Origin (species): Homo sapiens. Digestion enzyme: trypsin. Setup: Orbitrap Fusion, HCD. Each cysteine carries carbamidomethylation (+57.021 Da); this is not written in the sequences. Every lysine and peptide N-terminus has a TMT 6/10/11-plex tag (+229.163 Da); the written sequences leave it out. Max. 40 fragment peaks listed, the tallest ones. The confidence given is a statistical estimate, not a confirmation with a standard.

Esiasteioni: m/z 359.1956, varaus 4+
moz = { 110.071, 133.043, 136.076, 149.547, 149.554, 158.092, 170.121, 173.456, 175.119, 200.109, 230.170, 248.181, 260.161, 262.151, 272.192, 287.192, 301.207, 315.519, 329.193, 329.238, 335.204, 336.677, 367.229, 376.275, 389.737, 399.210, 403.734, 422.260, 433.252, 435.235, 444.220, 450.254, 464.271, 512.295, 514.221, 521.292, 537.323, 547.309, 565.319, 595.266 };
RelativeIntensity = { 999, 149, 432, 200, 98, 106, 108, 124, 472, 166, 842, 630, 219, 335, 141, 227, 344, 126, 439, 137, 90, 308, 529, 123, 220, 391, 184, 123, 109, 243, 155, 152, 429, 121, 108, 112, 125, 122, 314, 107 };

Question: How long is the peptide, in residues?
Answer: Number of residues: 10.

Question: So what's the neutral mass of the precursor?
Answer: Computed: 1432.753 Da. Method: (m/z − 1.00728) × 4.

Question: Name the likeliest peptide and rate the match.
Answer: WRPHSPDGPR (very likely); or PPGPDLSPDGPR (long shot)
Another sequence also explains some of the peaks.

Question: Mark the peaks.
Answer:
175.119 y1 +R
329.193 y3 +GP
444.220 y4 +D
335.204 b3++ +WRP
403.734 b4++ +H
158.092 y1-NH3
110.071 H immonium
230.170 intact tag

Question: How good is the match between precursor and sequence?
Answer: The calculated m/z is 359.1954, so the error is +0.4 ppm.

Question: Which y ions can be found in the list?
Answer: y1, y3 and y4.

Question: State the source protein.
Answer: GRB10-interacting GYF protein 2 (GIGYF2, Q6Y7W6), residues 232 to 241.

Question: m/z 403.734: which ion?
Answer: Ion b4++ is the peak at m/z 403.734: the first 4 residues (WRPH), charge 2+.